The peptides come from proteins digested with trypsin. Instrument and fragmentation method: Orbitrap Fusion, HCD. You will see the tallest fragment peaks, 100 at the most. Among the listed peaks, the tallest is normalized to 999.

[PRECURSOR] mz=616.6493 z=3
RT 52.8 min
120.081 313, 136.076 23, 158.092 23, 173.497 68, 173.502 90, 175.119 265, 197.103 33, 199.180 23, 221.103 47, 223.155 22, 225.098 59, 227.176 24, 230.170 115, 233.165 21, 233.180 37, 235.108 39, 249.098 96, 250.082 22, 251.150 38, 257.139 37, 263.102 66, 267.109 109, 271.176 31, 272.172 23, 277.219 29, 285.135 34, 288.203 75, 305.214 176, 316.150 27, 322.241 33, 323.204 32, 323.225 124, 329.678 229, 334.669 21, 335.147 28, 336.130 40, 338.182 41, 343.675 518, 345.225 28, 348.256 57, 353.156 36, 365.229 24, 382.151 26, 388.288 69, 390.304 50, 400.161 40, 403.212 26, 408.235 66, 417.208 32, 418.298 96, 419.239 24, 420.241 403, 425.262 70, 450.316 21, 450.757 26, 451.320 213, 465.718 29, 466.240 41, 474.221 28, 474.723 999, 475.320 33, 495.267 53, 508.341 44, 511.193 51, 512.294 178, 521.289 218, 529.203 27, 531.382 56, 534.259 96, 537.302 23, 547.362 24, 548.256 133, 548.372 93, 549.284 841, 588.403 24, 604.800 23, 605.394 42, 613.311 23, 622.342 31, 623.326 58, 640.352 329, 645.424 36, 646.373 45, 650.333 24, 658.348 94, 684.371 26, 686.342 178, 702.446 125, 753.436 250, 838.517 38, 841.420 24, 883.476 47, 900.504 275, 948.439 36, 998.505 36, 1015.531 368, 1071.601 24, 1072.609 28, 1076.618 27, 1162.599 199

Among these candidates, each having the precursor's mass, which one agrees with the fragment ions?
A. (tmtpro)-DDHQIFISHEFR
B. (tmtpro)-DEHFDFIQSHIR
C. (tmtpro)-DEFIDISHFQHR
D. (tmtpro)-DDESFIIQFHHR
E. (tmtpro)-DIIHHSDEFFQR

B = (tmtpro)-DEHFDFIQSHIR.

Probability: 0.99
Peak annotations: 175.119: y_1, 288.203: y_2, 425.262: y_3, 512.294: y_4, 640.352: y_5, 753.436: y_6, 900.504: y_7, 450.757: y_7++, 1015.531: y_8, 1162.599: y_9, 650.333: y_10++, 420.241: b_1, 549.284: b_2, 686.342: b_3, 343.675: b_3++, 417.208: b_4++, 948.439: b_5, 474.723: b_5++, 548.256: b_6++, 604.800: b_7++, 158.092: y_1-NH3, 271.176: y_2-NH3, 408.235: y_3-NH3, 495.267: y_4-NH3, 622.342: y_5-H2O, 623.326: y_5-NH3, 883.476: y_7-NH3, 998.505: y_8-NH3, 334.669: b_3-H2O++, 465.718: b_5-H2O++, 521.289: a_2, 658.348: a_3, 197.103: int. SH-CO, 223.155: int. HI-CO, 225.098: int. SH, 235.108: int. FD-CO, 249.098: int. EH-H2O, 251.150: int. HI, 257.139: int. HF-CO, 263.102: int. FD, 267.109: int. EH, 285.135: int. HF, 335.147: int. QSH-H2O, 338.182: int. SHI, 353.156: int. QSH, 400.161: int. HFD, 466.240: int. IQSH, 529.203: int. EHFD, 120.081: Imm-F, 305.214: intact tag